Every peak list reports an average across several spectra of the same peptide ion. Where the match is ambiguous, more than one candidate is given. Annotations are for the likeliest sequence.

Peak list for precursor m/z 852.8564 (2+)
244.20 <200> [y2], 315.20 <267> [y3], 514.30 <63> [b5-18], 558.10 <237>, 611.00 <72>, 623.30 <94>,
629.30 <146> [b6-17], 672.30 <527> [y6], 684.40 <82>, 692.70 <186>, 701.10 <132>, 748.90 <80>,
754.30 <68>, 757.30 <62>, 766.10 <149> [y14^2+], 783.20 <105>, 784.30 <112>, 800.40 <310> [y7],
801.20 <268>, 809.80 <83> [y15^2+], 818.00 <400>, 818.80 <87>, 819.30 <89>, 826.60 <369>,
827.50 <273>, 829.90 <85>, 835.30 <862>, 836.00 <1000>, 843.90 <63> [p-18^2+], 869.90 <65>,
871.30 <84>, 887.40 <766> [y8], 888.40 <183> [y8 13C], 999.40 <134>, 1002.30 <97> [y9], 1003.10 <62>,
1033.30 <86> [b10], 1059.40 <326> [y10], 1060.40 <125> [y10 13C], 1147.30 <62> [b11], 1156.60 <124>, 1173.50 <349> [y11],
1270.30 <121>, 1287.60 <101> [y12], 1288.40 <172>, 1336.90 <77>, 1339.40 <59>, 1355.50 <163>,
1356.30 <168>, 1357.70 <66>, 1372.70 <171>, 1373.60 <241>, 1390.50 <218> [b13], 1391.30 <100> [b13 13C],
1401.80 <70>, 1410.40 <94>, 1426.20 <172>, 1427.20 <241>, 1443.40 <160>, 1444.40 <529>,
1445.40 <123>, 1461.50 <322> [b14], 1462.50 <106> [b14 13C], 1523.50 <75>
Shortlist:
  SSENNNGDSQNNEAPK	confident
Mods: none; Monoisotopic mass: 1703.6983 Da; Protein match: ATP-dependent rRNA helicase rrp3 (rrp3, Q9P6N8); Protein positions: 31-46; Species: Schizosaccharomyces pombe; Residues whose order the peaks leave open: E3-N4, N12-E13, P15-K16

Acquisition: Source organism: Schizosaccharomyces pombe. Acquired with CID fragmentation. MS2 resolution: low (0.5 m/z tolerance).